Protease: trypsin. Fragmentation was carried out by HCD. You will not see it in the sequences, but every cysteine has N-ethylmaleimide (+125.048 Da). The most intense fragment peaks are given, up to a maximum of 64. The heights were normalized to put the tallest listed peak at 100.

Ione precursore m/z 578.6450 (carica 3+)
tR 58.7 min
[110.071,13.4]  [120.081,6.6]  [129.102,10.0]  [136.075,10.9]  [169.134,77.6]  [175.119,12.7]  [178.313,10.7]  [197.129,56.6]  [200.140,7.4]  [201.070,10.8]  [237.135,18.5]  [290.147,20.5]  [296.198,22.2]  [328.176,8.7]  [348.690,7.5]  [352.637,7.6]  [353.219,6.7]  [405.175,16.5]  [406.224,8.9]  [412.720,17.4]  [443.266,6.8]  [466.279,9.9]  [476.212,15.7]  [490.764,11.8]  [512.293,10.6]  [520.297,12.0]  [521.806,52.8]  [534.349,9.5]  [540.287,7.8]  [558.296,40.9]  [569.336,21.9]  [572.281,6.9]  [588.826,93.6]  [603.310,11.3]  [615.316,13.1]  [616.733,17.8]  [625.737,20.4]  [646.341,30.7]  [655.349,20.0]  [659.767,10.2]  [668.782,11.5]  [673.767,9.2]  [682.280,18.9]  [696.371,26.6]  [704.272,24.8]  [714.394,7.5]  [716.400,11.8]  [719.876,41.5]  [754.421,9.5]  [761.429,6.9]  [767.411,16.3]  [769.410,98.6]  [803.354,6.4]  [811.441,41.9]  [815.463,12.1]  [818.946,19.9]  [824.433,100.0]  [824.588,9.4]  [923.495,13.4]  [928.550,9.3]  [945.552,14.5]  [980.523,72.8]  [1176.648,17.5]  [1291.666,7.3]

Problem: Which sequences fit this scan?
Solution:
1. PVVFDPVGVGATEYRK (0.99)

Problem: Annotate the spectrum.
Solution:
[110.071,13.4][?]  [120.081,6.6][immonium F]  [129.102,10.0][y1-H2O]  [136.075,10.9][immonium Y]  [169.134,77.6][a2]  [175.119,12.7][?]  [178.313,10.7][?]  [197.129,56.6][b2]  [200.140,7.4][?]  [201.070,10.8][?]  [237.135,18.5][?]  [290.147,20.5][?]  [296.198,22.2][b3]  [328.176,8.7][?]  [348.690,7.5][y5²⁺]  [352.637,7.6][?]  [353.219,6.7][int PVGV]  [405.175,16.5][?]  [406.224,8.9][?]  [412.720,17.4][y7²⁺]  [443.266,6.8][b4]  [466.279,9.9][y3]  [476.212,15.7][?]  [490.764,11.8][y9²⁺]  [512.293,10.6][?]  [520.297,12.0][?]  [521.806,52.8][?]  [534.349,9.5][?]  [540.287,7.8][b5-H2O]  [558.296,40.9][b5]  [569.336,21.9][?]  [572.281,6.9][?]  [588.826,93.6][y11²⁺]  [603.310,11.3][?]  [615.316,13.1][?]  [616.733,17.8][?]  [625.737,20.4][?]  [646.341,30.7][y12²⁺]  [655.349,20.0][b6]  [659.767,10.2][?]  [668.782,11.5][?]  [673.767,9.2][?]  [682.280,18.9][?]  [696.371,26.6][y5]  [704.272,24.8][?]  [714.394,7.5][?]  [716.400,11.8][?]  [719.876,41.5][y13²⁺]  [754.421,9.5][b7]  [761.429,6.9][?]  [767.411,16.3][y6]  [769.410,98.6][y14²⁺]  [803.354,6.4][?]  [811.441,41.9][b8]  [815.463,12.1][?]  [818.946,19.9][y15²⁺]  [824.433,100.0][y7]  [824.588,9.4][?]  [923.495,13.4][y8]  [928.550,9.3][?]  [945.552,14.5][?]  [980.523,72.8][y9]  [1176.648,17.5][y11]  [1291.666,7.3][y12]

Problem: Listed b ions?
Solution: b2, b3, b4, b5, b6, b7 and b8.

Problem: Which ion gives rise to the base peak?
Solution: At m/z 824.433 the ion is y7, which denotes the last 7 residues (GATEYRK), charge 1+.